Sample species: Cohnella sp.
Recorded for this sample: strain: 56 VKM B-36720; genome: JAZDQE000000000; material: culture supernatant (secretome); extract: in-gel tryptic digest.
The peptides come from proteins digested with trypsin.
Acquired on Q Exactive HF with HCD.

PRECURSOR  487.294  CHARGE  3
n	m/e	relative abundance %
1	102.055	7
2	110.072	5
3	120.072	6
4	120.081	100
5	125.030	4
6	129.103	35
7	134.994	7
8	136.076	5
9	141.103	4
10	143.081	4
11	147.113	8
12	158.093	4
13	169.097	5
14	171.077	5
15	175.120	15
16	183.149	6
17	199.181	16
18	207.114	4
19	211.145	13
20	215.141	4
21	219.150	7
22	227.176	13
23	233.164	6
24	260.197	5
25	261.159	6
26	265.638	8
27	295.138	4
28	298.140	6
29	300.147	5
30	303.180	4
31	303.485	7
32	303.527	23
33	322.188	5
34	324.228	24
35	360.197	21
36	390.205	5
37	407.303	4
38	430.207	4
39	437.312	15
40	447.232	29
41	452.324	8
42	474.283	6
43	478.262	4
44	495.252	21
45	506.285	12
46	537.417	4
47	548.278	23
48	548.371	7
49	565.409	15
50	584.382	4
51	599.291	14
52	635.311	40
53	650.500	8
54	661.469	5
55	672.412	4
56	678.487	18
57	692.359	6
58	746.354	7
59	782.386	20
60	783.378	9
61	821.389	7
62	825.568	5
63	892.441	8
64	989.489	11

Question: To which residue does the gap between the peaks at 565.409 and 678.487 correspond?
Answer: Here the gap is 113.078, a match for leucine or isoleucine (L/I) with its residue mass of 113.084.

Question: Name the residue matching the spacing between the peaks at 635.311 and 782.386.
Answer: Observed difference: 147.075. Matching residue: phenylalanine (F). Residue mass: 147.068.

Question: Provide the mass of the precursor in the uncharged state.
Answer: Result 1458.860 Da; calc: (m/z − 1.00728) × 3.

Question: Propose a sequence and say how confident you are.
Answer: {"KLPLLLFSTSGGAR": 0.99}

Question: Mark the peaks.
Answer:
175.120: y1
303.180: y3
360.197: y4
447.232: y5
548.278: y6
635.311: y7
782.386: y8
452.324: b4
565.409: b5
678.487: b6
825.568: b7
158.093: y1-17
430.207: y5-17
265.638: y6-18^2
548.371: b5-17
661.469: b6-17
537.417: a5
650.500: a6
183.149: internal-LP-28
199.181: internal-LL-28
211.145: internal-LP
227.176: internal-LL
233.164: internal-LF-28
261.159: internal-LF
324.228: internal-LPL
437.312: internal-LPLL
584.382: internal-PLLLF
120.081: immonium F

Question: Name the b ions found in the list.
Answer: b4, b5, b6 and b7.

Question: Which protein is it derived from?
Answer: Acetyl-coenzyme A carboxylase carboxyl transferase subunit beta (accD, A0ABT6TE13, Cohnella hashimotonis), residues 162 to 175.

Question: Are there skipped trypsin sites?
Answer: missed=1; after K1.

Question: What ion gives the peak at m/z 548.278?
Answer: Peak m/z 548.278 -> y6: the last 6 residues (TSGGAR), charge 1+.